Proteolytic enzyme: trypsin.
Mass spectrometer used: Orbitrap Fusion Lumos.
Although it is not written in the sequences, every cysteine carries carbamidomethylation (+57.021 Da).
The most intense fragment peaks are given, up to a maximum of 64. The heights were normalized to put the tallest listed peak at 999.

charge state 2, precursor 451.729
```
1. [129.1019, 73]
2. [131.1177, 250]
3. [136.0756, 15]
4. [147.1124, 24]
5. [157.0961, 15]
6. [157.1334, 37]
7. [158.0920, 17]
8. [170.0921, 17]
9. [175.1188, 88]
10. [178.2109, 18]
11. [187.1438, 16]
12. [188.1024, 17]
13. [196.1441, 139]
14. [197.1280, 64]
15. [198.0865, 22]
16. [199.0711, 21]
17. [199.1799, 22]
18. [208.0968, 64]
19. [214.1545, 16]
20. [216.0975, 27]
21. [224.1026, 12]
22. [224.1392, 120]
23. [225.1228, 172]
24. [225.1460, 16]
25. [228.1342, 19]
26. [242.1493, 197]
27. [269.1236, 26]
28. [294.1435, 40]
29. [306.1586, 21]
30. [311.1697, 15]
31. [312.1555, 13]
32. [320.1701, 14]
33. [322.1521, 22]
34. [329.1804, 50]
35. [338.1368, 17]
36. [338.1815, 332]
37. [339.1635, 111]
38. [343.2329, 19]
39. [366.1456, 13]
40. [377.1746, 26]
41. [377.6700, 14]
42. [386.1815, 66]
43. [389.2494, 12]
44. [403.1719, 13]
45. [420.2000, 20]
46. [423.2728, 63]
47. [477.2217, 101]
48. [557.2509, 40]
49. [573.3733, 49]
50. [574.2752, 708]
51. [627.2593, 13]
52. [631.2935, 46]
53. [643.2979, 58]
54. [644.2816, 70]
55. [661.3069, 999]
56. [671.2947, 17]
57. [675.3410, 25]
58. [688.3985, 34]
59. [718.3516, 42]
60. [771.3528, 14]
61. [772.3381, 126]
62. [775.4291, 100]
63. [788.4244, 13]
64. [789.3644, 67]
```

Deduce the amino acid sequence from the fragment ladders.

Precursor neutral mass is 901.443 Da (m/z 451.729, charge state 2+).

Reading the y ions from the C-terminus, with water plus a proton (19.018) as the start:
y1 175.1188: +156.1010 = R
y2 306.1586: +131.0398 = M
y3 420.2000: +114.0414 = N
y4 477.2217: +57.0217 = G
y5 574.2752: +97.0535 = P
y6 661.3069: +87.0317 = S
y7 789.3644: +128.0575 = Q
The last y ion falls 113.09 short of MH+, which corresponds to L/I

b series, read from the N-terminus, starting from a proton (1.007):
b2 242.1493: +241.1420 = a gap consistent with L/I + Q
b3 329.1804: +87.0311 = S

Match = LQSPGNMR, mass (calc.) = 901.444 Da. The steps do not tell L from I, so the letters chosen there are not shown by the ladders.

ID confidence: 99%
Peak annotations: 175.1188 y1, 306.1586 y2, 420.2000 y3, 477.2217 y4, 574.2752 y5, 661.3069 y6, 789.3644 y7, 242.1493 b2, 329.1804 b3, 158.0920 y1-NH3, 403.1719 y3-NH3, 557.2509 y5-NH3, 643.2979 y6-H2O, 644.2816 y6-NH3, 322.1521 y6-H2O²⁺, 771.3528 y7-H2O, 772.3381 y7-NH3, 386.1815 y7-H2O²⁺, 224.1392 b2-H2O, 225.1228 b2-NH3, 311.1697 b3-H2O, 312.1555 b3-NH3, 214.1545 a2, 188.1024 int QS-CO, 198.0865 int QS-H2O, 216.0975 int QS, 269.1236 int PGN